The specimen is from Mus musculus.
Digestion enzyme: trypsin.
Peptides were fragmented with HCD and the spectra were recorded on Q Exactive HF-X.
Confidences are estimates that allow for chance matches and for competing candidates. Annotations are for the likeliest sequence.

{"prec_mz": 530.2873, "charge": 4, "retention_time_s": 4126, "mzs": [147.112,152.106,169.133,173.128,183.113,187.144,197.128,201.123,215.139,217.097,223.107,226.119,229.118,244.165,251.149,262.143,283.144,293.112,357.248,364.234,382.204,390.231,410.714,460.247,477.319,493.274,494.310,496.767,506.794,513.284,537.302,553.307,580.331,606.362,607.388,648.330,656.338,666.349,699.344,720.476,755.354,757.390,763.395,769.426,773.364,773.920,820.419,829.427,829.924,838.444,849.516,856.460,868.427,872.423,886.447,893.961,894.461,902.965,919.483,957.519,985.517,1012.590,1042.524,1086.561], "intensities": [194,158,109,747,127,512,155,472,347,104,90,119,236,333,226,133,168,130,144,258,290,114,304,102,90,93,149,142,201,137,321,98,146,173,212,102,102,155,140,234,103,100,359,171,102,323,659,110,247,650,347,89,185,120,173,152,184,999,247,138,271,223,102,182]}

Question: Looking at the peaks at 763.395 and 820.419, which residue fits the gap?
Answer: Subtraction gives 57.024, which matches the residue mass of glycine (G) (57.021).

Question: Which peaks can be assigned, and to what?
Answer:
147.112 y_1
262.143 y_2
390.231 y_3
537.302 y_4
666.349 y_5
763.395 y_6
382.204 y_6^2+
820.419 y_7
410.714 y_7^2+
919.483 y_8
460.247 y_8^2+
773.920 y_14^2+
838.444 y_15^2+
902.965 y_16^2+
215.139 b_2
1086.561 b_10
648.330 y_5-18
829.924 y_15-17^2+
893.961 y_16-18^2+
894.461 y_16-17^2+
197.128 b_2-18
187.144 a_2
173.128 TV-28 internal
183.113 TV-18 internal
201.123 TV internal
229.118 VE internal

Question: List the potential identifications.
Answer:
  LTVEEAVRMGIVGPEFKDK	almost certain